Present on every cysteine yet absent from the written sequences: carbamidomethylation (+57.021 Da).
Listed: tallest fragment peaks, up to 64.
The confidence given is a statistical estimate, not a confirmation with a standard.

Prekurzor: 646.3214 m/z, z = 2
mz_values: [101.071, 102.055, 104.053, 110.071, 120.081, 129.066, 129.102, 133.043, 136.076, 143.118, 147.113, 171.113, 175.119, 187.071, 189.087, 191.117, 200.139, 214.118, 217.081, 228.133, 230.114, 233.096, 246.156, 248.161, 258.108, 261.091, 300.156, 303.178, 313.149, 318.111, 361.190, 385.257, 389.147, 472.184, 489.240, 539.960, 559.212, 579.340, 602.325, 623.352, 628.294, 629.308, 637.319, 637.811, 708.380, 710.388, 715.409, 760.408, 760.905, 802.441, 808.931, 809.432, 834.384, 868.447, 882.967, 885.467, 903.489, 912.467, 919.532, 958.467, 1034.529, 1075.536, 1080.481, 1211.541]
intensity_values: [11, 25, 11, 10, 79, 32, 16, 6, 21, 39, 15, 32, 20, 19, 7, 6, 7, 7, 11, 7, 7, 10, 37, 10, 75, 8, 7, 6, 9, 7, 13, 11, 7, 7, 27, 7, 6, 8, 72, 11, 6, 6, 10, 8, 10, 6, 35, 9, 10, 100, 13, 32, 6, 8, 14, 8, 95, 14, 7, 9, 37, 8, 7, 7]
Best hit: AGEMTSILQDAR
Probability correct: 99%
Modifications: none; Monoisotopic mass: 1290.6238 Da; Error: +3.4 ppm; Matched intensity: 56%; Backbone bonds with an ion: 9 of 11; Observed mass: 1290.628 Da; Order not fixed by the main ion series: A1-G2, Q9-D10
Peak identities: 101.071 a2, 102.055 imm E, 104.053 imm M, 129.066 b2, 175.119 y1, 187.071 int GE, 189.087 int TS, 230.114 a3, 233.096 int MT, 246.156 y2, 258.108 b3, 261.091 int EM, 318.111 int GEM, 389.147 b4, 472.184 b5-H2O, 489.240 y4, 559.212 b6-H2O, 602.325 y5, 637.319 prec-H2O^2+, 637.811 prec-NH3^2+, 715.409 y6, 802.441 y7, 903.489 y8, 1034.529 y9

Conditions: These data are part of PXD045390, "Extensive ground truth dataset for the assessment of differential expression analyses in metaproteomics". Enzyme used for proteolysis: trypsin. Recorded with HCD fragmentation (instrument: Orbitrap Exploris 480).